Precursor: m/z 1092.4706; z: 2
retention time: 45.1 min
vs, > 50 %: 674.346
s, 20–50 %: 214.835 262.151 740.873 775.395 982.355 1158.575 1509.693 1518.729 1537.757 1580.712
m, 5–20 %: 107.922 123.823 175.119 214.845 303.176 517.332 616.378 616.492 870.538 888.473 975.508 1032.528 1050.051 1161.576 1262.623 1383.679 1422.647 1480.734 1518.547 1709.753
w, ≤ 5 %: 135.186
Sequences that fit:
- NSEGSEASC(+57.02)TEGSLTPSLDSR - 99%
Molecular formula: C84H138N26O40S | Bonds covered: 13 of 20 | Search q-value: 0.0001 | Source protein: Rho GTPase-activating protein 21 (Arhgap21, Q6DFV3) | Protein positions: 1655-1675 | Organism: Mus musculus | Neutral mass: 2182.927 Da | Order not fixed by the main ion series: N1-S5, P16-D19
Peak labels: 175.119 y1, 262.151 y2, 674.346 y6, 775.395 y7, 888.473 y8, 975.508 y9, 1032.528 y10, 1161.576 y11, 1262.623 y12, 1422.647 y13, 1509.693 y14, 1580.712 y15, 1709.753 y16

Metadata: Organism of origin: Mus musculus. Sample conditions: strain: mHippoE-2; material: hippocampal cell line lysate; extract: RNA pulldown, streptavidin-agarose, biotin elution. Proteins were subjected to digestion with trypsin. Data acquired on Q Exactive HF.